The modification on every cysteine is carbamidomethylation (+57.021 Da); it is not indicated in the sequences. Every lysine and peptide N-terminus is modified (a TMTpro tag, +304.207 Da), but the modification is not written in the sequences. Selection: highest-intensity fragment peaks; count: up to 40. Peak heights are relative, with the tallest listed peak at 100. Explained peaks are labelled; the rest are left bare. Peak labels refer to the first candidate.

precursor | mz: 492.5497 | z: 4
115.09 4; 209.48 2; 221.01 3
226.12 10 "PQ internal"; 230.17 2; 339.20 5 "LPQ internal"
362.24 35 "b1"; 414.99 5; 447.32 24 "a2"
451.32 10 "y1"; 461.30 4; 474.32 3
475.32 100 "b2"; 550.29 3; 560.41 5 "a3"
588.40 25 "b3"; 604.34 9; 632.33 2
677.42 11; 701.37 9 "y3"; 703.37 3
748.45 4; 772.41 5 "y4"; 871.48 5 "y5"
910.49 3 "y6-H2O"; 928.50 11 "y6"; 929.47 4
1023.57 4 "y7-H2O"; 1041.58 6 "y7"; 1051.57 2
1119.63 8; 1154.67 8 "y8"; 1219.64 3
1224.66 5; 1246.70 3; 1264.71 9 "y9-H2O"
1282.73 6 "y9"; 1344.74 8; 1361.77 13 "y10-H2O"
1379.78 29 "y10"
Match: GLLPQLIGVAPEK and an aluminium ion in place of three protons (+23.958 Da), position not fixed by the fragments
Match confidence: good, 85%
Other possibilities: something else - speculative, 15%
Measured neutral mass: 1966.170 Da

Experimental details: Organism: Python bivittatus. Sample details: material: heart ventricle tissue; mixed: pooled feeding timepoints (TMT multiplex). Cleaved with trypsin. Acquisition was done on Q Exactive HF-X. Charge deconvolution was applied to those fragments whose charge was readable.